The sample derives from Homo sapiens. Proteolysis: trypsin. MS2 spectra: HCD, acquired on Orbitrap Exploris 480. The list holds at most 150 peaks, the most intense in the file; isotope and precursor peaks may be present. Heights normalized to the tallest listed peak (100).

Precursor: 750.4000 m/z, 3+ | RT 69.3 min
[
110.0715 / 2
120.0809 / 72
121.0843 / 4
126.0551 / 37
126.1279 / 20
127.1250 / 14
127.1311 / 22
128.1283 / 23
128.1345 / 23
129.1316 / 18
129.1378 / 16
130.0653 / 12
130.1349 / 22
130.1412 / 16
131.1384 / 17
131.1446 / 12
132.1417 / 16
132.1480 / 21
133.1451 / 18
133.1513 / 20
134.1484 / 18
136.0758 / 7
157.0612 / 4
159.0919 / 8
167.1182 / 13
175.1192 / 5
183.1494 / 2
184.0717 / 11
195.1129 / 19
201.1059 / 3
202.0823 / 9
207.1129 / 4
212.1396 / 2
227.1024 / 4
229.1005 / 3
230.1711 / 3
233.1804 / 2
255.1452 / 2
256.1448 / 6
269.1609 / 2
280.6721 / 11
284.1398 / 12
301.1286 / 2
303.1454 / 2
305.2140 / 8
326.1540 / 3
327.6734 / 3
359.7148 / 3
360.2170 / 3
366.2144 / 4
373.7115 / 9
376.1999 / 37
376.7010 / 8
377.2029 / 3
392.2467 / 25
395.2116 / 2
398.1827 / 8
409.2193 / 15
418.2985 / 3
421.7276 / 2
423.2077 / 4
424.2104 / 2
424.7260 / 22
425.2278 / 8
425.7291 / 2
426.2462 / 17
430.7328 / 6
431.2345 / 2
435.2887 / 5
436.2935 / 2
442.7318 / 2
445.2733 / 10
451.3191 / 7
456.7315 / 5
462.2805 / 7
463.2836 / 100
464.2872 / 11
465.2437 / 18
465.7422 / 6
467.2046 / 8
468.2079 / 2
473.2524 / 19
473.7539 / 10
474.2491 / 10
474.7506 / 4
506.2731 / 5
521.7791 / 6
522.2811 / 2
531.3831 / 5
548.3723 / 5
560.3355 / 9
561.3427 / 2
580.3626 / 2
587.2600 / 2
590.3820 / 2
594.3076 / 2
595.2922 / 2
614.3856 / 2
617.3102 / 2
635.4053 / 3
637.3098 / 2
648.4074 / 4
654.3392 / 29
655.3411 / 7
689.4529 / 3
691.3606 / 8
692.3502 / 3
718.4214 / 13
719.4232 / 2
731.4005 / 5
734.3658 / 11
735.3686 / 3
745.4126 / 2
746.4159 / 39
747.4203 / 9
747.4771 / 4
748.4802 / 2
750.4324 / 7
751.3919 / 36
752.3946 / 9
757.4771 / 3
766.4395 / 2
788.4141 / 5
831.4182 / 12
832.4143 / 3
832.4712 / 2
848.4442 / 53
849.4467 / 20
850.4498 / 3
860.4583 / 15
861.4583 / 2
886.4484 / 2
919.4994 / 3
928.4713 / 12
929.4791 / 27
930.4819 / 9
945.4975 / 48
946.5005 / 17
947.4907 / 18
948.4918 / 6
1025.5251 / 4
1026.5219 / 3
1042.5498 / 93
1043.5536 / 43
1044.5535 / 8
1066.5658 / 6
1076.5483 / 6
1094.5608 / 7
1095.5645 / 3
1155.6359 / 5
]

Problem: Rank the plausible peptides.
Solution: [TMTpro]-SAPWNSFLPPPPPMPGPR
Reliability: 0.99

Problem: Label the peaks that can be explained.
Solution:
m/z 175.1192: y1
m/z 426.2462: y4
m/z 654.3392: y6
m/z 327.6734: y6^2
m/z 376.1999: y7^2
m/z 848.4442: y8
m/z 424.7260: y8^2
m/z 945.4975: y9
m/z 473.2524: y9^2
m/z 1042.5498: y10
m/z 521.7791: y10^2
m/z 1155.6359: y11
m/z 929.4791: y17^2
m/z 392.2467: b1
m/z 463.2836: b2
m/z 560.3355: b3
m/z 746.4159: b4
m/z 860.4583: b5
m/z 947.4907: b6
m/z 1094.5608: b7
m/z 255.1452: y2-NH3
m/z 409.2193: y4-NH3
m/z 637.3098: y6-NH3
m/z 734.3658: y7-NH3
m/z 831.4182: y8-NH3
m/z 928.4713: y9-NH3
m/z 1025.5251: y10-NH3
m/z 445.2733: b2-H2O
m/z 1076.5483: b7-H2O
m/z 435.2887: a2
m/z 718.4214: a4
m/z 919.4994: a6
m/z 1066.5658: a7
m/z 167.1182: internal PP-CO
m/z 184.0717: internal NS-H2O
m/z 195.1129: internal PP
m/z 201.1059: internal PM-CO
m/z 202.0823: internal NS
m/z 229.1005: internal PM
m/z 256.1448: internal PW-CO
m/z 284.1398: internal PW
m/z 301.1286: internal WN
m/z 326.1540: internal PPM
m/z 398.1827: internal PWN
m/z 423.2077: internal PPPM
m/z 617.3102: internal PPPPPM
m/z 120.0809: Imm-F
m/z 159.0919: Imm-W
m/z 305.2140: cleaved tag
m/z 126.1279: reporter ion
m/z 127.1250: reporter ion
m/z 127.1311: reporter ion
m/z 128.1283: reporter ion
m/z 128.1345: reporter ion
m/z 129.1316: reporter ion
m/z 129.1378: reporter ion
m/z 130.1349: reporter ion
m/z 130.1412: reporter ion
m/z 131.1384: reporter ion
m/z 131.1446: reporter ion
m/z 132.1417: reporter ion
m/z 132.1480: reporter ion
m/z 133.1451: reporter ion
m/z 133.1513: reporter ion
m/z 134.1484: reporter ion
m/z 121.0843: Imm-F+i
m/z 376.7010: y7^2+i
m/z 377.2029: y7^2+2i
m/z 424.2104: internal PPPM+i
m/z 425.2278: y8^2+i
m/z 425.7291: y8^2+2i
m/z 436.2935: a2+i
m/z 464.2872: b2+i
m/z 473.7539: y9^2+i
m/z 522.2811: y10^2+i
m/z 561.3427: b3+i
m/z 655.3411: y6+i
m/z 719.4232: a4+i
m/z 735.3686: y7-NH3+i
m/z 747.4203: b4+i
m/z 832.4143: y8-NH3+i
m/z 849.4467: y8+i
m/z 850.4498: y8+2i
m/z 861.4583: b5+i
m/z 946.5005: y9+i
m/z 948.4918: b6+i
m/z 1026.5219: y10-NH3+i
m/z 1043.5536: y10+i
m/z 1044.5535: y10+2i
m/z 1095.5645: b7+i

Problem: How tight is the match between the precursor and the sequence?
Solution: Compared with the calculated m/z (750.4002), the error amounts to -0.3 ppm.

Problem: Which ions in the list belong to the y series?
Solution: y1, y4, y6, y7, y8, y9, y10, y11 and y17.

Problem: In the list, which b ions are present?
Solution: b1, b2, b3, b4, b5, b6 and b7.

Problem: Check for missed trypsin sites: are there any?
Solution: None present.